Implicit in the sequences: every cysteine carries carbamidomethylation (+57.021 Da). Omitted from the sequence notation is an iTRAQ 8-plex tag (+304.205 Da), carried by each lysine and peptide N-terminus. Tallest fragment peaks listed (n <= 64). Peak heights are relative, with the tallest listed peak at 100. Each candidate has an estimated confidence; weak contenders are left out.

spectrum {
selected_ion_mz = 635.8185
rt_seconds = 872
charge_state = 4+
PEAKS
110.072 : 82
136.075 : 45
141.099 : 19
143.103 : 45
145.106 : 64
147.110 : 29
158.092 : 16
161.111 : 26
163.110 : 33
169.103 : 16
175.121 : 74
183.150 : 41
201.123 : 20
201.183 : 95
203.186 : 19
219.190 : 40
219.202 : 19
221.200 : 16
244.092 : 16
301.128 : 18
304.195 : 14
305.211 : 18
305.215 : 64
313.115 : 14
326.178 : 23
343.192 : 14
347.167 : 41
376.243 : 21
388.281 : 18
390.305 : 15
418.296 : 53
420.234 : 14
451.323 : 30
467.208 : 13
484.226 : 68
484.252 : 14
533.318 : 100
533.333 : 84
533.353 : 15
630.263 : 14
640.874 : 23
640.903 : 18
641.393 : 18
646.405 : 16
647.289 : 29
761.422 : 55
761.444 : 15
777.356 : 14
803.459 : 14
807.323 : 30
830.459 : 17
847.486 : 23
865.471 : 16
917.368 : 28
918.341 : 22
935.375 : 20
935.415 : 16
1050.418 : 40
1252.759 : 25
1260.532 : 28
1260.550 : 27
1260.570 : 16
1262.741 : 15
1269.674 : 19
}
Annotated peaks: {"y1 +R": 175.121, "y3 +GD": 347.167, "y4 +H": 484.226, "y5 +Y": 647.289, "y6 +C": 807.323, "y7 +Q": 935.375, "y8 +D": 1050.418, "y10 +PI": 1260.550, "b1 +L": 418.296, "b2 +D": 533.318, "b3 +L": 646.405, "b4 +D": 761.444, "b9^2": 803.459, "y1-NH3": 158.092, "y4-NH3": 467.208, "y5-NH3": 630.263, "y7-H2O": 917.368, "y7-NH3": 918.341, "b5-H2O": 830.459, "b6-H2O": 1262.741, "a1": 390.305, "int(DQ)": 244.092, "int(YH)": 301.128, "immonium H": 110.072, "immonium Y": 136.075, "tag ion": 305.211}
Candidate sequences:
1) LDLDSKPIDQCYHGDR: 0.99
Molecular formula: C95[13C]14H174N30[15N]2O35S
Matched intensity: 44%
Bonds covered: 12 of 15
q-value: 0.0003
Source protein: Gamma-interferon-inducible lysosomal thiol reductase (Ahy_B01g051722, A0A445AMN7)
Organism: Arachis hypogaea
Measured neutral mass: 2539.245 Da
Order not shown by the fragments: S5-K6, P7-I8, G14-D15

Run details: The analysed material came from Arachis hypogaea. Recorded for this sample: run type: fraction series; material: shell; extract: high-pH reversed-phase peptide fraction; itraq channels: mixed treatment conditions. Proteolysis: trypsin. These spectra were measured on TripleTOF 5600.